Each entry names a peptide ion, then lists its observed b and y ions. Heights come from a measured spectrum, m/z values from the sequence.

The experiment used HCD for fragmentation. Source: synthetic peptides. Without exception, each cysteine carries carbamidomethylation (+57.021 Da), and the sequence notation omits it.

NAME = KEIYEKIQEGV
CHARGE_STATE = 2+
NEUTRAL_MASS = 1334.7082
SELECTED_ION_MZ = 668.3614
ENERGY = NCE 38
118.086:50 "y1",
175.108:64 "y2",
258.145:100 "b2",
371.229:86 "b3",
432.209:29 "y4",
534.292:86 "b4",
663.335:79 "b5",
673.388:50 "y6",
791.430:57 "b6",
802.430:36 "y7",
965.494:29 "y8",
1032.572:21 "b8",
1078.578:29 "y9",
1207.620:21 "y10"

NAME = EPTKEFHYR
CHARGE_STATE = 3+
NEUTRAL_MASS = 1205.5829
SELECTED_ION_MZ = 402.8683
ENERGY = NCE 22
175.119:8 "y1",
227.103:2 "b2",
238.124:43 "y3^2",
311.658:100 "y4^2",
338.182:80 "y2",
376.180:21 "y5^2",
440.227:31 "y6^2",
475.241:51 "y3",
490.751:63 "y7^2",
516.743:8 "b8^2",
539.277:17 "y8^2",
622.310:8 "y4",
751.352:11 "y5"

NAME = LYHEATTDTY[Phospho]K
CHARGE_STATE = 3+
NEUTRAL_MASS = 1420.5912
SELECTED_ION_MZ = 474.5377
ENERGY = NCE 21
147.113:2 "y1",
246.099:1 "y3^2",
272.132:2 "b4^2",
277.155:6 "b2",
303.612:19 "y4^2",
307.650:5 "b5^2",
354.136:44 "y5^2",
358.174:23 "b6^2",
390.142:14 "y2",
404.660:9 "y6^2",
408.698:10 "b7^2",
414.214:4 "b3",
466.211:29 "b8^2",
491.190:45 "y3",
516.735:2 "b9^2",
543.256:2 "b4",
573.229:15 "y9^2",
606.217:100 "y4",
614.293:19 "b5",
654.761:27 "y10^2",
707.265:57 "y5",
715.341:36 "b6",
808.312:5 "y6",
816.389:6 "b7",
931.416:2 "b8"

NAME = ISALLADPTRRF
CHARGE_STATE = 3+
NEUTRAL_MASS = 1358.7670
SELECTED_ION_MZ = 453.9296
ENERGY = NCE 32
166.086:1 "y1",
201.123:8 "b2",
272.160:12 "b3",
322.187:2 "y2",
338.698:91 "y5^2",
385.245:3 "b4",
396.212:2 "y6^2",
431.730:6 "y7^2",
488.272:18 "y8^2",
544.814:19 "y9^2",
580.333:47 "y10^2",
623.849:100 "y11^2",
676.389:10 "y5",
862.453:2 "y7"

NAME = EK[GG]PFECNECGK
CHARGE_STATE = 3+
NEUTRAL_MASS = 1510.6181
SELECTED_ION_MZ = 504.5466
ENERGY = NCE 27
147.113:34 "y1",
204.134:17 "y2",
304.129:4 "y5^2",
308.658:5 "b4^2",
364.165:51 "y3",
372.188:39 "b2",
373.179:32 "b5^2",
384.144:25 "y6^2",
493.208:49 "y4",
570.726:72 "y9^2",
607.250:100 "y5",
616.309:29 "b4",
691.795:5 "y10^2",
745.352:26 "b5",
767.281:94 "y6",
896.324:22 "y7",
905.382:5 "b6",
1043.392:7 "y8"